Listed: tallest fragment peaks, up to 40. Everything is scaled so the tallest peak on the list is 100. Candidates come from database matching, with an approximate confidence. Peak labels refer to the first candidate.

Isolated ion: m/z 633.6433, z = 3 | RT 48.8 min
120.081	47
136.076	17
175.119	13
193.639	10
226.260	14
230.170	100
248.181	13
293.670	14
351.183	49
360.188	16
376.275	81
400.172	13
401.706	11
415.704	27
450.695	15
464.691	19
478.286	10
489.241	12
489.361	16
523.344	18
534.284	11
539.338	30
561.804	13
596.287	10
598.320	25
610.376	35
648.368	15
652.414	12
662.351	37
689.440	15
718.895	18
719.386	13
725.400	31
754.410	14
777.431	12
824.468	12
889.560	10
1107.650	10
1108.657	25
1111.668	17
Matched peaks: 376.275 y1, 523.344 y2, 610.376 y3, 725.400 y4, 824.468 y5, 193.639 b1^2, 400.172 b4^2, 464.691 b5^2, 293.670 b3-98^2, 351.183 b4-98^2, 415.704 b5-98^2, 489.241 b6-98^2, 596.287 b8-98^2, 120.081 imm. F, 230.170 whole tag
ID: [TMT6plex]-RMS[Phospho]DEFVDSFK[TMT6plex]
Assignment confidence: 0.98
Other contenders: -
PTMs: a TMT 6/10/11-plex tag on the N-terminus, phosphorylation on S3 and a TMT 6/10/11-plex tag on K11 | Error: +1.6 ppm | Explained intensity: 54% | Cleavages seen: 8 of 10 | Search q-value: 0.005 | Protein: Bcl2-associated agonist of cell death (BAD, Q92934) | Position in protein: 116-126 | Taxon: Homo sapiens | Neutral mass: 1897.908 Da | Stretches of unproven order: M2-D4

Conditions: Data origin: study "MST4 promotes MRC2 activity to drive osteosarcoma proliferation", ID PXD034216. The sample was prepared from Homo sapiens. Sample details: strain: SaOS-2; material: osteosarcoma cells; tmt mix: MST4 overexpression and empty vector control, three replicates each. The digest was prepared with trypsin. Mass spectrometer: Orbitrap Fusion. Fragmentation method: HCD.